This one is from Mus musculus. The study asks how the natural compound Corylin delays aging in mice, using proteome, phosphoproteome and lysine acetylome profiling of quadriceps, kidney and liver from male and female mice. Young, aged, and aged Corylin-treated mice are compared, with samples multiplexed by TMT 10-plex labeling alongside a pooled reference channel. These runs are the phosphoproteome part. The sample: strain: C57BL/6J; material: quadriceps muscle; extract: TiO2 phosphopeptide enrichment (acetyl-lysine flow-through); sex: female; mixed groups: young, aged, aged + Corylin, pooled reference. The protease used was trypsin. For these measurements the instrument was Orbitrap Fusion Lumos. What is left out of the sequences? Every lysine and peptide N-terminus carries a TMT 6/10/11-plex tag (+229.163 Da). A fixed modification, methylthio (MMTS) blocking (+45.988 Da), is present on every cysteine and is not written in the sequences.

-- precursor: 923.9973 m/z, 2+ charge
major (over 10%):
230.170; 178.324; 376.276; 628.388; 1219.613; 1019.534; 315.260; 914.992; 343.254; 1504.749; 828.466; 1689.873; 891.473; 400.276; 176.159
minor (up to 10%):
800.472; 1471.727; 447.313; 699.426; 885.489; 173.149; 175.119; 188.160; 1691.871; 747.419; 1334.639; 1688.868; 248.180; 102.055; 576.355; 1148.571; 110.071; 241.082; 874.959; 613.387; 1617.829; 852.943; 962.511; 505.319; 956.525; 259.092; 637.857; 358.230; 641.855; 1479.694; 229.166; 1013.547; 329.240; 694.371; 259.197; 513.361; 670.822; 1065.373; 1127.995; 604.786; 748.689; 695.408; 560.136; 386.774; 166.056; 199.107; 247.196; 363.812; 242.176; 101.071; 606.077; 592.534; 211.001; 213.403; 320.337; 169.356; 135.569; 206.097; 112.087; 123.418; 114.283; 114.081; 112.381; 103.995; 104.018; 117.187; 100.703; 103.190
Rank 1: IGLDAEGAGSGNAEK
Probability correct: 0.99
Chemical formula: C72[13C]8H133N19[15N]2O28 | Share of listed intensity explained: 56% | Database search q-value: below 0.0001 | Precursor neutral mass: 1845.980 Da | Residues the ladder does not order: G11-N12
Fragment matches: 376.276 (y1) | 505.319 (y2) | 576.355 (y3) | 747.419 (y5) | 891.473 (y7) | 962.511 (y8) | 1019.534 (y9) | 1148.571 (y10) | 1219.613 (y11) | 1334.639 (y12) | 1504.749 (y14) | 343.254 (b1) | 400.276 (b2) | 513.361 (b3) | 628.388 (b4) | 699.426 (b5) | 828.466 (b6) | 885.489 (b7) | 956.525 (b8) | 1013.547 (b9) | 1471.727 (b14) | 315.260 (a1) | 800.472 (a6) | 914.992 (precursor-H2O²⁺) | 102.055 (imm E) | 230.170 (whole tag)